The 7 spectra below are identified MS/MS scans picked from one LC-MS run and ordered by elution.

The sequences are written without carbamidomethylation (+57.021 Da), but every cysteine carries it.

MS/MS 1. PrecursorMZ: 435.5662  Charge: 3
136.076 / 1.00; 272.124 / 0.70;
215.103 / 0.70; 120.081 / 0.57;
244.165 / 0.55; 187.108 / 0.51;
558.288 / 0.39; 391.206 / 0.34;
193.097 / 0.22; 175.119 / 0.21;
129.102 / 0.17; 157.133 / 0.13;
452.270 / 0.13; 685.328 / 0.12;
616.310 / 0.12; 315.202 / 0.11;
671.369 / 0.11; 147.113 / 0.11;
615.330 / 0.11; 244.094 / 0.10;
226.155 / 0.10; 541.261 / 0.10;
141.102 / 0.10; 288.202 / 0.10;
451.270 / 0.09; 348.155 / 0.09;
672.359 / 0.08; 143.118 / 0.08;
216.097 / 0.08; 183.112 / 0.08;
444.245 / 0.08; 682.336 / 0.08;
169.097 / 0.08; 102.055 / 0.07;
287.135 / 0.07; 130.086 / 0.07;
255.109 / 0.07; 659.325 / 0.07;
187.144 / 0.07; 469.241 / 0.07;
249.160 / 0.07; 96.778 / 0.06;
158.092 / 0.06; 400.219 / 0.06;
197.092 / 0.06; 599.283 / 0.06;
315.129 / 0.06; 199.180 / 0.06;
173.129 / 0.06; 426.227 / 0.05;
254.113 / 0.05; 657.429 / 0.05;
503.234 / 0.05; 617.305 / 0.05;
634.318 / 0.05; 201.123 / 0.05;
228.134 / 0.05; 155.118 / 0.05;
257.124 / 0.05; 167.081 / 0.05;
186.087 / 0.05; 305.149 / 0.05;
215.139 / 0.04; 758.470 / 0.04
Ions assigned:
  120.08 F immonium
  244.17 y2
  558.29 y5
  129.10 y1-H2O
  616.31 b6-H2O
  315.20 y3
  671.37 y6
  147.11 y1
  226.16 y2-H2O
  541.26 y5-NH3
  444.25 y4
  102.06 E immonium
  287.14 internal TNA
  130.09 y1-NH3
  187.14 a2
  469.24 b5-H2O
  400.22 b4
  315.13 internal NEA
  634.32 b6
  215.14 b2
Possible identities:
- LTNASFINEAPK	very strong, 99%
Theoretical neutral mass: 1303.6772 Da
Precursor mass error: -0.3 ppm
Cleavages seen: 8 of 11
Observed mass: 1303.677 Da

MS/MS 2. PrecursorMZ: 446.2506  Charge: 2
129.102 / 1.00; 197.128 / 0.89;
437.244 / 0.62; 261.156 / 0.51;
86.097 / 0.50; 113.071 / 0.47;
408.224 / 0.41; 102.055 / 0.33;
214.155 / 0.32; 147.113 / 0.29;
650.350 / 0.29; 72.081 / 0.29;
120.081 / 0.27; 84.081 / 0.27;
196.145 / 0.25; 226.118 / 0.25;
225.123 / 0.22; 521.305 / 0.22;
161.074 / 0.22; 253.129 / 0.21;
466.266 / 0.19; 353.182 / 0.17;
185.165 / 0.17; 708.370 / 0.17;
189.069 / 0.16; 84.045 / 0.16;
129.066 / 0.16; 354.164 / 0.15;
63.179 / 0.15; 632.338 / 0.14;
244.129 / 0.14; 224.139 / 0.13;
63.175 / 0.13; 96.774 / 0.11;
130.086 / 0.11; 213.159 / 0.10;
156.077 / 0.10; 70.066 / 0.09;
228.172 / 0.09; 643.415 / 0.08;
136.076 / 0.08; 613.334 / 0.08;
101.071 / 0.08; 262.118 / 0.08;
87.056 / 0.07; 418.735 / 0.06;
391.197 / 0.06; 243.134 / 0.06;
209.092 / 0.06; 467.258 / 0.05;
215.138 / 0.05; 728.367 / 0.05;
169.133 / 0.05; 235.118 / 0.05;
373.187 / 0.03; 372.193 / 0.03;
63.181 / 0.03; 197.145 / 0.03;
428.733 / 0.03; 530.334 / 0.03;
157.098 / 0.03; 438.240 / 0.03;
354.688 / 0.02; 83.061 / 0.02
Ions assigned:
  129.10 y1-H2O
  437.24 prec-H2O++
  261.16 y2
  86.10 L/I immonium
  408.22 y3
  102.06 E immonium
  214.16 a2
  147.11 y1
  650.35 y5
  120.08 F immonium
  84.08 K-NH3 immonium
  225.12 b2-NH3
  521.31 y4
  466.27 b4-H2O
  353.18 b3-H2O
  84.05 E-H2O immonium
  354.16 b3-NH3
  632.34 y5-H2O
  244.13 y2-NH3
  224.14 b2-H2O
  130.09 y1-NH3
  613.33 b5-H2O
  101.07 a1
  262.12 internal FN
  87.06 N immonium
  391.20 y3-NH3
  243.13 internal IE
  215.14 internal IE-CO
  728.37 b6-NH3
Possible identities:
- QIELFNK	very strong, 99%
Theoretical neutral mass: 890.4862 Da
Precursor mass error: +0.5 ppm
Cleavages seen: 5 of 6
Observed mass: 890.487 Da

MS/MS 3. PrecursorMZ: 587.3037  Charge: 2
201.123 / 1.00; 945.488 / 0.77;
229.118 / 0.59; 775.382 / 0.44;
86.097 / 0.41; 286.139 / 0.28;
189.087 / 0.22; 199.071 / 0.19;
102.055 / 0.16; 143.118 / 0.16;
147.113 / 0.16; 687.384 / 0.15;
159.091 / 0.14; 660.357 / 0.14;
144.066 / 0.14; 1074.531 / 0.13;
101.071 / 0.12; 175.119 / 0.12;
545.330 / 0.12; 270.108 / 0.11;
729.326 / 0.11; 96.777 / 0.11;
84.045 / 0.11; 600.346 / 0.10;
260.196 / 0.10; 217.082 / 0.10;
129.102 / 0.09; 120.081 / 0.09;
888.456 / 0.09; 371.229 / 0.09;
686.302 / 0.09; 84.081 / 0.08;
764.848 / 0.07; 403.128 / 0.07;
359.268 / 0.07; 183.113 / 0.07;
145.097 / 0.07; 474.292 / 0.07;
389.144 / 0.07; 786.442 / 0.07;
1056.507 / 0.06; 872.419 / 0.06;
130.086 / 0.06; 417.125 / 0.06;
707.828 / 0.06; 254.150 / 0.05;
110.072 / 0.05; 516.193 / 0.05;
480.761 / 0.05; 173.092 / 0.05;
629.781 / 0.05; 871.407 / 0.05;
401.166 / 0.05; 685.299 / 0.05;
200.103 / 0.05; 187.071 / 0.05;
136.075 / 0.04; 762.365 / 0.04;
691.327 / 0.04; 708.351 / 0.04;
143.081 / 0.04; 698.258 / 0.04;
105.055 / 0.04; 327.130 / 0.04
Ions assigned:
  201.12 a2
  945.49 y9
  229.12 b2
  775.38 y7
  86.10 L/I immonium
  286.14 b3
  102.06 E immonium
  147.11 y1
  660.36 y6
  1074.53 y10
  545.33 y5
  84.05 E-H2O immonium
  260.20 y2
  129.10 y1-H2O
  84.08 K-NH3 immonium
  359.27 y3
  474.29 y4
  130.09 y1-NH3
  417.13 internal DDAD
  401.17 internal GIDD
  187.07 internal EG
Possible identities:
- VEGIDDADVLK	very strong, 99%
Theoretical neutral mass: 1172.5925 Da
Precursor mass error: +0.3 ppm
Cleavages seen: 10 of 10
Observed mass: 1172.593 Da

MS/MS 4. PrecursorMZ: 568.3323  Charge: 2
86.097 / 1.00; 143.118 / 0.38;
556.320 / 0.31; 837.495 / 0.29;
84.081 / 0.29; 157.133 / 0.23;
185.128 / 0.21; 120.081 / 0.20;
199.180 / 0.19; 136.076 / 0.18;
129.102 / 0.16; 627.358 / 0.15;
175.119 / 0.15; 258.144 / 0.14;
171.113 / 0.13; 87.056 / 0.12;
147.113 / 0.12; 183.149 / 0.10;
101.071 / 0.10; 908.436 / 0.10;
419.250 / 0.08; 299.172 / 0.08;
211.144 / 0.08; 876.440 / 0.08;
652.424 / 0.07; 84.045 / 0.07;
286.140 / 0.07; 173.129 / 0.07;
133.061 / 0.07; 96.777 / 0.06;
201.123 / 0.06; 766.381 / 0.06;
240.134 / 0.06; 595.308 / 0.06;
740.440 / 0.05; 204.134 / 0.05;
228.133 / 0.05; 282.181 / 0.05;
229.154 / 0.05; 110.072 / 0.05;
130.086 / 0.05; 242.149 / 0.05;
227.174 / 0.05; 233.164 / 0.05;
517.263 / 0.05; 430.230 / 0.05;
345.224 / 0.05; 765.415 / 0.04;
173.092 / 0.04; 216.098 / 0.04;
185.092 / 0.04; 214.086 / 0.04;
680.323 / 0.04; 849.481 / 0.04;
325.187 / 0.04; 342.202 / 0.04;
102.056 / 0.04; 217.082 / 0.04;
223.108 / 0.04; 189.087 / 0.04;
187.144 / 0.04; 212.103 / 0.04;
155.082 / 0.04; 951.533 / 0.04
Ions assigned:
  86.10 L/I immonium
  556.32 y5
  837.50 y8
  157.13 a2
  185.13 b2
  627.36 y6
  175.12 y1
  87.06 N immonium
  419.25 y8++
  299.17 b3
  740.44 y7
  282.18 internal PLA
  325.19 internal LNP
  951.53 y9
Possible identities:
- ALNPLAPGLNR	very strong, 99%
Theoretical neutral mass: 1134.6509 Da
Precursor mass error: -0.8 ppm
Cleavages seen: 6 of 10
Observed mass: 1134.650 Da

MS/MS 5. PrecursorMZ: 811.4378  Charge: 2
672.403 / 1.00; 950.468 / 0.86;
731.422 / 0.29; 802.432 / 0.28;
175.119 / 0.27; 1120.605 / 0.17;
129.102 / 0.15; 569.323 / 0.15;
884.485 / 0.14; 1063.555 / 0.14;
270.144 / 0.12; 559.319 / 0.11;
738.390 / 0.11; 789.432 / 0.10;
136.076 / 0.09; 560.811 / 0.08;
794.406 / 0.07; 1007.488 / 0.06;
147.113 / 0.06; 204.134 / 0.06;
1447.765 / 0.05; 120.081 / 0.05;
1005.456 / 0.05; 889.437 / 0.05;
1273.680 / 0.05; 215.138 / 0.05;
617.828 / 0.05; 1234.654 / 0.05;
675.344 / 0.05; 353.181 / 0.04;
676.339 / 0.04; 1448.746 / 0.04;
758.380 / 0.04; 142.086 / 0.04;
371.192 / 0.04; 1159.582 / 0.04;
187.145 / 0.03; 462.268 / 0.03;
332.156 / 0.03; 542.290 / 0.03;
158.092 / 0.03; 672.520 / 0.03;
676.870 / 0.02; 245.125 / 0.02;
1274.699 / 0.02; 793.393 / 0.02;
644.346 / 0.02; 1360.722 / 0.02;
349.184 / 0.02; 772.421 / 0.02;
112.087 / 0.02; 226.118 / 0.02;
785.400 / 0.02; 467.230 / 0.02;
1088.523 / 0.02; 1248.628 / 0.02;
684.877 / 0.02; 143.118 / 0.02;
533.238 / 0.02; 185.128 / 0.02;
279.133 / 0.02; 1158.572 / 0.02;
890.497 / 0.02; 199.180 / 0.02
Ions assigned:
  672.40 y6
  950.47 b8
  802.43 prec-H2O++
  175.12 y1
  1120.61 y10-NH3
  569.32 y10++
  884.49 y8
  1063.56 b9
  270.14 b2
  559.32 y5
  738.39 b6
  560.81 y10-NH3++
  1447.77 b13
  1273.68 b11
  617.83 y11-NH3++
  1234.65 y11-NH3
  353.18 b3-H2O
  142.09 b1
  371.19 b3
  462.27 y4
  332.16 y3-NH3
  542.29 y5-NH3
  158.09 y1-NH3
  676.87 y12++
  245.13 y2-NH3
  1360.72 b12
  349.18 y3
  112.09 R-NH3 immonium
  467.23 b4-H2O
Possible identities:
- [Acetyl]-VQTNPRPDLPLSSR	very strong, 99%
Theoretical neutral mass: 1620.8584 Da
Precursor mass error: +1.7 ppm
Cleavages seen: 11 of 13
Observed mass: 1620.861 Da

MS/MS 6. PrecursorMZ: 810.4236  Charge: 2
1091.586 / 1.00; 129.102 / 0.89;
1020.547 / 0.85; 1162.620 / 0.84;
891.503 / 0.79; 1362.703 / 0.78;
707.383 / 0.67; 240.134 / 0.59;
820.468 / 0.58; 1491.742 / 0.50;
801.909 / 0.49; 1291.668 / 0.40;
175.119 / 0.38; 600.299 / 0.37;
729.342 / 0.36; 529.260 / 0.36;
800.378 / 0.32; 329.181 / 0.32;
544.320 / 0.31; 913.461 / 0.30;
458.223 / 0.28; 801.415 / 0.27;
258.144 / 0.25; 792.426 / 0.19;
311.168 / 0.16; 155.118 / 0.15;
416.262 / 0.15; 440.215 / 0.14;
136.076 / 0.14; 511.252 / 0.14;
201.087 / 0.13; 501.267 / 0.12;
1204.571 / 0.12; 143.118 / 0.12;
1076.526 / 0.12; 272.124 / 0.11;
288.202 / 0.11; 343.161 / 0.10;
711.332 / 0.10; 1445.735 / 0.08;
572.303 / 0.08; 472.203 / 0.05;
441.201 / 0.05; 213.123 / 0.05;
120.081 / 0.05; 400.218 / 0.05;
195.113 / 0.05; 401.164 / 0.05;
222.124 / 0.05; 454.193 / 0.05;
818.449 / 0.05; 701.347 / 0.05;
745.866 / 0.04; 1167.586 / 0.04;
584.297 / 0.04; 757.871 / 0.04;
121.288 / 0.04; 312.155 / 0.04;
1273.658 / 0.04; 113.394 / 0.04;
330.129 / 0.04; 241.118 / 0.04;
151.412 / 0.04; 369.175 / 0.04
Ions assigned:
  1091.59 y9
  1020.55 y8
  1162.62 y10
  891.50 y7
  1362.70 y12
  707.38 y5
  240.13 b2-H2O
  820.47 y6
  1491.74 y13
  801.91 prec-NH3++
  1291.67 y11
  175.12 y1
  600.30 b6
  729.34 b7
  529.26 b5
  800.38 b8
  329.18 b3
  544.32 y4
  913.46 b9
  458.22 b4
  801.42 prec-H2O++
  258.14 b2
  311.17 b3-H2O
  416.26 y3
  440.22 b4-H2O
  136.08 Y immonium
  511.25 b5-H2O
  201.09 internal EA
  501.27 a5
  1076.53 b10
  272.12 internal AEA
  288.20 y2
  343.16 internal AEAA
  711.33 b7-H2O
  1445.74 b13
  572.30 a6
  441.20 b4-NH3
  401.16 internal EAEA
  701.35 a7
  312.16 b3-NH3
  1273.66 y11-H2O
  330.13 internal EAE
  241.12 b2-NH3
Possible identities:
- KEAEAAEALYQQIR	very strong, 99%
Theoretical neutral mass: 1618.8315 Da
Precursor mass error: +0.7 ppm
Cleavages seen: 13 of 13
Observed mass: 1618.833 Da

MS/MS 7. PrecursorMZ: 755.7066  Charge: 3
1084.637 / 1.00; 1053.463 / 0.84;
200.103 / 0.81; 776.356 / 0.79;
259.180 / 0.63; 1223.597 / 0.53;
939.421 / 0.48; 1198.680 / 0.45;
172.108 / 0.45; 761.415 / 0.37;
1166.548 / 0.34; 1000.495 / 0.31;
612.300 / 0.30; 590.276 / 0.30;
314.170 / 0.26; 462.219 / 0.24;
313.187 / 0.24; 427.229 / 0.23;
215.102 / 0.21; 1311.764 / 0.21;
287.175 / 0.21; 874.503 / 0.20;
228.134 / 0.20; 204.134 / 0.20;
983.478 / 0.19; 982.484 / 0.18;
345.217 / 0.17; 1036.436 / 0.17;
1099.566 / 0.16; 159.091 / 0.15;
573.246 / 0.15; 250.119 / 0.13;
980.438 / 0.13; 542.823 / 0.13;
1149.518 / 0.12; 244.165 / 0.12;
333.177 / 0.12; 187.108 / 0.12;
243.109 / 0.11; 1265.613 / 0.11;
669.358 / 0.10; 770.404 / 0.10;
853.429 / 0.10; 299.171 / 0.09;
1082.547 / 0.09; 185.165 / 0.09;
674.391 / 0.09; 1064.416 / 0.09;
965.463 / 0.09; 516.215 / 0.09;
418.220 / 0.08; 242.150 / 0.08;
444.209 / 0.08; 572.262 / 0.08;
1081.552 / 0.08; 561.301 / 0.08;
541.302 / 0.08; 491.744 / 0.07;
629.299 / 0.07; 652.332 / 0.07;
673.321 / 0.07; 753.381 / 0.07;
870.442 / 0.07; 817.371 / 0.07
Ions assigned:
  1053.46 y8
  776.36 y6
  939.42 y7
  1166.55 y9
  1000.50 b9
  590.28 y5
  314.17 b3
  462.22 y4
  215.10 b2
  228.13 internal LN
  204.13 y2
  982.48 b9-H2O
  1036.44 y8-NH3
  1099.57 b10
  159.09 W immonium
  573.25 y5-NH3
  1149.52 y9-NH3
  333.18 y3
  187.11 a2
  243.11 internal NQ
  1265.61 y10
  669.36 b6
  770.40 b7
  1082.55 b10-H2O 13C
  444.21 y4-H2O
  572.26 y5-H2O
  1081.55 b10-H2O
  541.30 b5
  652.33 b6-NH3
  753.38 b7-NH3
Possible identities:
- VDVLNQTTEVINYWQEEGK	very strong, 99%
Theoretical neutral mass: 2264.0961 Da
Precursor mass error: +0.8 ppm
Cleavages seen: 14 of 18
Observed mass: 2264.098 Da

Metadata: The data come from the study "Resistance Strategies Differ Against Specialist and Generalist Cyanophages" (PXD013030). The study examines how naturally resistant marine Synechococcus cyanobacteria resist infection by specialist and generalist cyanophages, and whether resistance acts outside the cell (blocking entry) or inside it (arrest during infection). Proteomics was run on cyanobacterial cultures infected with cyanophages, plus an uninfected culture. The proteins underwent trypsin digestion. Fragmentation: HCD; instrument: Q Exactive.